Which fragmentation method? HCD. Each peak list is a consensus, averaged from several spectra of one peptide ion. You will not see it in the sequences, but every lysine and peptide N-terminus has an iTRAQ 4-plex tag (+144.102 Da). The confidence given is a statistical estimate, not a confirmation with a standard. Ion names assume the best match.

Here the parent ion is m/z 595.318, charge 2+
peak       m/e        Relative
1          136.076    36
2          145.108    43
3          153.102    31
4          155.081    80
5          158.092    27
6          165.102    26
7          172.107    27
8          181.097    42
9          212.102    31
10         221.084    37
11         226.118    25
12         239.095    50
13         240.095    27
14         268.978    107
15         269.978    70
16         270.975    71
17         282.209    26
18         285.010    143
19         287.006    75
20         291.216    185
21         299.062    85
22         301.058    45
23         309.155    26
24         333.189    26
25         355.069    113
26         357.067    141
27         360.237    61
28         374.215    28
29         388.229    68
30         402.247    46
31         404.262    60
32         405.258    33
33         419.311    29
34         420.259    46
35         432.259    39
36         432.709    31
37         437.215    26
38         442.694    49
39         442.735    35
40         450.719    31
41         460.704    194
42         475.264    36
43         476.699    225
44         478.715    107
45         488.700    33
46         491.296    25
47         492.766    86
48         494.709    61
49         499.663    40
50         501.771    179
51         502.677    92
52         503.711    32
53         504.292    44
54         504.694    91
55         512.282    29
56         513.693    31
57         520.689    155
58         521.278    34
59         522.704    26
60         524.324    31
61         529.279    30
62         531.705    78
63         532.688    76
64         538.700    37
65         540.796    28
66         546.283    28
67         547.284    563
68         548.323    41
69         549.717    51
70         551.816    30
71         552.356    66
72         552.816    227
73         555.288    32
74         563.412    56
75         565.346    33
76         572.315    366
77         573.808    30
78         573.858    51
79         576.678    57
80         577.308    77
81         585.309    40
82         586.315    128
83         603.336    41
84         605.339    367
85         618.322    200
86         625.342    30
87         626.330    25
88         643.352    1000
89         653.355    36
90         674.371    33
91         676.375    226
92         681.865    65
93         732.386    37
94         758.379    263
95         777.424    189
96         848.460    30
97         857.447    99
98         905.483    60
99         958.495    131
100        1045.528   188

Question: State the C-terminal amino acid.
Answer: Arginine [R].

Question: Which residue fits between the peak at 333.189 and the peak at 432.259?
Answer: Difference 99.070, in line with valine (V) (residue mass 99.068).

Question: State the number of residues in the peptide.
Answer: It contains 11 residues.

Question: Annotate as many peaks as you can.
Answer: 643.352 -> y7, 547.284 -> b4, 572.315 -> y6, 758.379 -> y8, 618.322 -> b5, 958.495 -> b9, 586.315 -> precursor-H2O(2+), 857.447 -> y9, 404.262 -> a3, 145.108 -> intact tag, 432.259 -> b3, 475.264 -> y5, 555.288 -> y6-NH3, 625.342 -> y7-H2O, 529.279 -> b4-H2O, 374.215 -> y4, 158.092 -> y1-NH3, 333.189 -> b2, 626.330 -> y7-NH3

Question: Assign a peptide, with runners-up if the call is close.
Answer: STVDAPTAAGR [confident, 99%]

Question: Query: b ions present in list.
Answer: b2, b3, b4, b5 and b9.